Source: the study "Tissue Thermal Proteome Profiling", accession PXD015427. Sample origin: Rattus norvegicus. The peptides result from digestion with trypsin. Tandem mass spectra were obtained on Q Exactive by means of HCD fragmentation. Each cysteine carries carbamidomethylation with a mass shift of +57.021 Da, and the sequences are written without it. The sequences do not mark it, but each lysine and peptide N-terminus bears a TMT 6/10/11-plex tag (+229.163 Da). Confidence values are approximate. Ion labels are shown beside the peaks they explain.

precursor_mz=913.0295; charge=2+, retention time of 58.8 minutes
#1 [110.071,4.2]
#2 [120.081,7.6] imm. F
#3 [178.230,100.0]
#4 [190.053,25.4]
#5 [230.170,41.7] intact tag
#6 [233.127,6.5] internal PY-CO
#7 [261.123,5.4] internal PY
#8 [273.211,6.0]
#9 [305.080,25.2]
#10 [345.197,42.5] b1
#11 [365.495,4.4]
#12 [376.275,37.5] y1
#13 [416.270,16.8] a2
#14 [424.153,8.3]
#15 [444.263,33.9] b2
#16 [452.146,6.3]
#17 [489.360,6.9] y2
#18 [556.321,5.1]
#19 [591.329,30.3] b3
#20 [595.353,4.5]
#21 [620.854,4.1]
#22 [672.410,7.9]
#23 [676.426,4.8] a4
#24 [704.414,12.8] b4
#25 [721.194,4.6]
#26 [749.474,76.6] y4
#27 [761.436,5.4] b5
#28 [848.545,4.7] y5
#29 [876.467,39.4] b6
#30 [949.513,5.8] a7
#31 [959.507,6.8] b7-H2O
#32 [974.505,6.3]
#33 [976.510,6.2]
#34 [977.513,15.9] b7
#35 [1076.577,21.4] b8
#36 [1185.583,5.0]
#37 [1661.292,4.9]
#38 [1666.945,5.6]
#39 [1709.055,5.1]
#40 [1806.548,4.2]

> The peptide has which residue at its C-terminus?
The residue is lysine (K).

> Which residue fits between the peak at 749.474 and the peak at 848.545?
The residue mass of valine (V) is 99.068, which matches the gap of 99.071.

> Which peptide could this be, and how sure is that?
DVFLGDTVPYIK
Reliability: confident, 99%

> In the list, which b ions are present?
b1, b2, b3, b4, b5, b6, b7 and b8.

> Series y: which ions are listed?
y1, y2, y4 and y5.

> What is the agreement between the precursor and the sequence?
Calculated m/z 913.0292 implies an error of +0.3 ppm.

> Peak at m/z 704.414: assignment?
m/z: 704.414 | Ion: b4 | Description: the first 4 residues (DVFL), charge 1+